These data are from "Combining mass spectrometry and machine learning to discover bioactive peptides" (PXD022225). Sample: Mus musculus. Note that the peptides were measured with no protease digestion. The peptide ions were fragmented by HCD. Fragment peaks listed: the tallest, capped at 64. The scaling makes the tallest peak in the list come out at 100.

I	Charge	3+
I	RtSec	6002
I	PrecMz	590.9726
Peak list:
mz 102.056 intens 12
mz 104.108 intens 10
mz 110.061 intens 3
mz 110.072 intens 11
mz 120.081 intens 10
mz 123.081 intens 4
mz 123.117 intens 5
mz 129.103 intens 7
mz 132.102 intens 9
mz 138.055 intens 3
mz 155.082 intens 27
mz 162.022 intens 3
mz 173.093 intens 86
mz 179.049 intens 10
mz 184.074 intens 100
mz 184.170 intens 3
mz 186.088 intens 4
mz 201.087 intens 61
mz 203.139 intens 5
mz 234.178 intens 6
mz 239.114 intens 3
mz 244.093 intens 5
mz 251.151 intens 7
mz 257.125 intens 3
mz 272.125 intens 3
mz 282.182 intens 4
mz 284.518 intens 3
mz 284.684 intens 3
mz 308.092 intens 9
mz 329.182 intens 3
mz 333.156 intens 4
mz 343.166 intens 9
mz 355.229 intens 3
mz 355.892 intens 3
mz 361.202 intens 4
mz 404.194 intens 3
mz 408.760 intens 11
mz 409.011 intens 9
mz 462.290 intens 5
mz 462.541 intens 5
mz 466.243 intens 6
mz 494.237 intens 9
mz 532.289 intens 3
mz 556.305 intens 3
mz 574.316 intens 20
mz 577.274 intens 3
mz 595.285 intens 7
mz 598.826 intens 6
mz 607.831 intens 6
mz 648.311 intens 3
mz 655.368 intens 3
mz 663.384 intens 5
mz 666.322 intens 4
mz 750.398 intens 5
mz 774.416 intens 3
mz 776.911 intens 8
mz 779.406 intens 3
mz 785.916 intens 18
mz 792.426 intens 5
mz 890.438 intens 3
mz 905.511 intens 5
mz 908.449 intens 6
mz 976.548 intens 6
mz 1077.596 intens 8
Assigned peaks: 132.102 y1 | 203.139 y2 | 663.384 y6 | 792.426 y7 | 905.511 y8 | 976.548 y9 | 1077.596 y10 | 607.831 y11^2 | 750.398 y14^2 | 785.916 y15^2 | 201.087 b2 | 272.125 b3 | 774.416 y7-18 | 598.826 y11-18^2 | 655.368 y12-18^2 | 776.911 y15-18^2 | 173.093 a2 | 186.088 int GQ | 239.114 int HT | 244.093 int AGD | 251.151 int LH | 257.125 int GQA | 333.156 int FGQ | 404.194 int FGQA | 102.056 Imm-E | 110.072 Imm-H | 120.081 Imm-F
Candidate peptides:
1) AEAGDLHTALEKFGQAI (99%)
Mods: none
Calculated monoisotopic mass: 1769.8948 Da
Precursor error: +0.7 ppm
Explained intensity: 49%
Cleavages seen: 10 of 16
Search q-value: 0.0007
Observed mass: 1769.896 Da
Order not shown by the fragments: A1-E2, G4-L6, K12-Q15